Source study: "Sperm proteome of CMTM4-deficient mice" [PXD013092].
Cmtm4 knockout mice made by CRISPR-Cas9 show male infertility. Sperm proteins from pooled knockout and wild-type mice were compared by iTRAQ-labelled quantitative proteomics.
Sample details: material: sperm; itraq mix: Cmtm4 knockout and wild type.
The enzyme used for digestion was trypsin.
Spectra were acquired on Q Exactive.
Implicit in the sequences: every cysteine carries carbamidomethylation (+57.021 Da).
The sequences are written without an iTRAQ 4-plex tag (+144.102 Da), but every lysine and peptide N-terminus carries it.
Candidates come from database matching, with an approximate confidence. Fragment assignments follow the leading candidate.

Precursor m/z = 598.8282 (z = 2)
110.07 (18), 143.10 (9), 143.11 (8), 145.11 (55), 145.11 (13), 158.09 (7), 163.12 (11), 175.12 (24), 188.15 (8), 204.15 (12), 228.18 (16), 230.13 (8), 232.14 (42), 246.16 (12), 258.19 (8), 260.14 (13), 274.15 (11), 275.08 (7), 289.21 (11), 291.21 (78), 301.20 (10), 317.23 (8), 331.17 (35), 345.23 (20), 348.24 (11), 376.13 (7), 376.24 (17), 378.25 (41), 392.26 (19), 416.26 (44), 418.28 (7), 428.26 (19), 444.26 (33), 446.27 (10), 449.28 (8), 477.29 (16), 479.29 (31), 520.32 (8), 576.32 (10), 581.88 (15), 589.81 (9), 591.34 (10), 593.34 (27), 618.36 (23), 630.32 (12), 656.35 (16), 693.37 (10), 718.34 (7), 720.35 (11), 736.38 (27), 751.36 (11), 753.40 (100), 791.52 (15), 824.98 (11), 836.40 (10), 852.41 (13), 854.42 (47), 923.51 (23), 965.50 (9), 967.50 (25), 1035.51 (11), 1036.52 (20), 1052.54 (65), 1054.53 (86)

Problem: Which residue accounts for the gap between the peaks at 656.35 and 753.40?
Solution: Gap of 97.05 observed, consistent with residue mass 97.05 for proline (P).

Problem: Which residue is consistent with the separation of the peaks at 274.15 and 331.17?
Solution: A gap of 57.02 fits glycine (G), residue mass 57.02.

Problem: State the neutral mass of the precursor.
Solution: The neutral mass is 1195.642 Da, from (m/z − 1.00728) × 2.

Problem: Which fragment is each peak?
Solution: 175.12 y1 +R, 656.35 y5, 753.40 y6 +P, 923.51 y8 +GI, 274.15 b1 +E, 331.17 b2 +G, 444.26 b3 +I, 158.09 y1-NH3, 736.38 y6-NH3, 246.16 a1, 416.26 a3, 145.11 tag ion

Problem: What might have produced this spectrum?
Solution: EGIPPQQQR
Match probability: 95%
Alternative assignments: n/a

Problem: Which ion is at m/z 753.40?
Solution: What appears at m/z 753.40 is y6, namely the last 6 residues (PPQQQR), charge 1+.